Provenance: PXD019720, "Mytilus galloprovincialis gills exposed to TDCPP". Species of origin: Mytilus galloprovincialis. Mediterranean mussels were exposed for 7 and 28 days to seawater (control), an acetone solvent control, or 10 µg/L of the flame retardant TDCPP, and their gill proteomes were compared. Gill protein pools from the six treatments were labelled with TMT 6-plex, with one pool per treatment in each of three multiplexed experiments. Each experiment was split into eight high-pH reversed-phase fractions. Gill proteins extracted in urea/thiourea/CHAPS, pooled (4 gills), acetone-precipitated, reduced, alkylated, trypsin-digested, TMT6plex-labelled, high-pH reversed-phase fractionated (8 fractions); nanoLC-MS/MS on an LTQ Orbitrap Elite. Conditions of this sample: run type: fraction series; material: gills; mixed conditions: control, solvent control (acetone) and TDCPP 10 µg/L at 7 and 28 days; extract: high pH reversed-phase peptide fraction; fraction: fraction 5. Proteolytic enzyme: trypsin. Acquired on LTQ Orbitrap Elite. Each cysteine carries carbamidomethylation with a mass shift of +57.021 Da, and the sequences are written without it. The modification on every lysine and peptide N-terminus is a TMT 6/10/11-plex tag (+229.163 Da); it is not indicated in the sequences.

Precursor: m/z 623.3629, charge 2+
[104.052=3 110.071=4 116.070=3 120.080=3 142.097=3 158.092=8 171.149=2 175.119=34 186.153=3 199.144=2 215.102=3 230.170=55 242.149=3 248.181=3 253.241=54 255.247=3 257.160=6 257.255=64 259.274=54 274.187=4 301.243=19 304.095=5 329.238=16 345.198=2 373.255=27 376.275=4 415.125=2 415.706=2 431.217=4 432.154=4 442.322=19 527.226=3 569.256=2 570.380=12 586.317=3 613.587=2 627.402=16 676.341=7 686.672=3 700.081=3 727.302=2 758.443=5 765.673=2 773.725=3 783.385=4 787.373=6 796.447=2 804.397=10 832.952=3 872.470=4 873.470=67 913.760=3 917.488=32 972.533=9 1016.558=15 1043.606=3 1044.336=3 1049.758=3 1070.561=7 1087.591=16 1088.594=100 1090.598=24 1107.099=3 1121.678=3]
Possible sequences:
#1 VLQGMDVVR (confidence 99%)
Modified residues: only the fixed ones
Formula: C51[13C]4H97N14[15N]O15S
Calculated monoisotopic mass: 1244.7114 Da
Matched intensity: 45%
Cleavages seen: 8 of 8
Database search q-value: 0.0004
Neutral mass: 1244.711 Da
Stretches of unproven order: none
Identified fragments: {"b6": 873.470, "whole tag": 230.170, "y1": 175.119, "y8": 917.488, "y3": 373.255, "b2": 442.322, "a1": 301.243, "b1": 329.238, "b4": 627.402, "b3": 570.380, "y7": 804.397, "b7": 972.533, "y1-NH3": 158.092, "y6": 676.341, "y7-NH3": 787.373, "y2-NH3": 257.160, "internal-GMD": 304.095, "b5": 758.443, "internal-QGMD": 432.154, "y2": 274.187, "imm M": 104.052}